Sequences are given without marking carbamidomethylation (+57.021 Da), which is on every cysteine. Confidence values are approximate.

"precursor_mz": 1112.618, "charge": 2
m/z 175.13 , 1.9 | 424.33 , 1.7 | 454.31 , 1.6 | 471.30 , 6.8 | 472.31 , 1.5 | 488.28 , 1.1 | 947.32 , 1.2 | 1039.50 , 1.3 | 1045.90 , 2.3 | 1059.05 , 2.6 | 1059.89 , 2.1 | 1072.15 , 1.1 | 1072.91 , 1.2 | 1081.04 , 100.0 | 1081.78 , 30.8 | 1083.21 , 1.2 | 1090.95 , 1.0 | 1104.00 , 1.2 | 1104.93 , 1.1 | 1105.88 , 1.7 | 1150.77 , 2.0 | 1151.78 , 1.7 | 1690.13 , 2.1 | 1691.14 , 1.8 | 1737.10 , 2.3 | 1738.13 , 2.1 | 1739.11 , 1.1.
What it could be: {"ALM(ox)RPVAAFTPQVLIEPAQR": "90%"}
Mods: oxidation on M3
Molecular formula: C100H166N28O27S
Calculated mass: 2223.2198 Da
Explained intensity: 3%
Cleavages seen: 2 of 19
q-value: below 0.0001
From protein: Uncharacterized protein (TGME49_295420, A0A125YIK6)
Residues: 188-207
Species: Toxoplasma gondii
Neutral mass: 2223.221 Da
Order not shown by the fragments: A1-R4, P5-Q19
Explained peaks: 175.13 y1, 454.31 y4-NH3, 488.28 b4

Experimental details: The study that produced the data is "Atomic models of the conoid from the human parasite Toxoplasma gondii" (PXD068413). Sample species: Toxoplasma gondii. Proteolysis was carried out with trypsin. MS instrument: Orbitrap Eclipse. Fragment tolerance: 0.5 m/z.